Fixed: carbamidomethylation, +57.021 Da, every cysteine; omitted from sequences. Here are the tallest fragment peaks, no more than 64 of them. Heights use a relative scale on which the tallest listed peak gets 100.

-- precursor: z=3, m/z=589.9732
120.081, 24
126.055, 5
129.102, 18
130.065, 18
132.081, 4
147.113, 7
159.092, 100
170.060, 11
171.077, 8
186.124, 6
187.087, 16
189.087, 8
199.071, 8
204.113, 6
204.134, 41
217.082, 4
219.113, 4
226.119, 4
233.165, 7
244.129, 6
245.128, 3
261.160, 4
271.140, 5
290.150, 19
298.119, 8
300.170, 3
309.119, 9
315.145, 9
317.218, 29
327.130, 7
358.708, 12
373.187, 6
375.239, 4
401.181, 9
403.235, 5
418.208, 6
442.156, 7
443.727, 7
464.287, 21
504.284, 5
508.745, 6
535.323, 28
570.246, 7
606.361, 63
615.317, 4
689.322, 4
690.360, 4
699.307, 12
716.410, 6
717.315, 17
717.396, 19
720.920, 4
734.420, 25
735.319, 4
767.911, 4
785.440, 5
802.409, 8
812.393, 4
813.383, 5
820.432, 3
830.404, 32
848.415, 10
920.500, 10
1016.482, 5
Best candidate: ESQDKFLWQAAFIGK
Reliability: 99%
Modifications: none
Elemental formula: C83H122N20O23
Calculated monoisotopic mass: 1766.8992 Da
Precursor mass error: -0.8 ppm
Matched intensity: 75%
Bonds covered: 9 of 14
Precursor neutral mass: 1766.898 Da
What each peak is: [(120.081, "imm(F)"), (129.102, "y1-H2O"), (147.113, "y1"), (159.092, "imm(W)"), (186.124, "y2-H2O"), (189.087, "a2"), (199.071, "b2-H2O"), (204.134, "y2"), (217.082, "b2"), (219.113, "AF internal"), (233.165, "FL-CO internal"), (244.129, "DK internal"), (261.160, "FL internal"), (271.140, "QAA internal"), (290.150, "AAF internal"), (300.170, "LW internal"), (315.145, "WQ internal"), (317.218, "y3"), (327.130, "b3-H2O"), (403.235, "AAFI internal"), (418.208, "QAAF internal"), (442.156, "b4-H2O"), (464.287, "y4"), (504.284, "DKFL internal"), (508.745, "b8-H2O^2"), (535.323, "y5"), (570.246, "b5-H2O"), (606.361, "y6"), (717.315, "b6-H2O"), (717.396, "y7-NH3"), (734.420, "y7"), (767.911, "y13-NH3^2"), (830.404, "b7-H2O"), (848.415, "b7"), (920.500, "y8"), (1016.482, "b8-H2O")]

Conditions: The experiment used HCD for fragmentation. Material: synthetic peptides.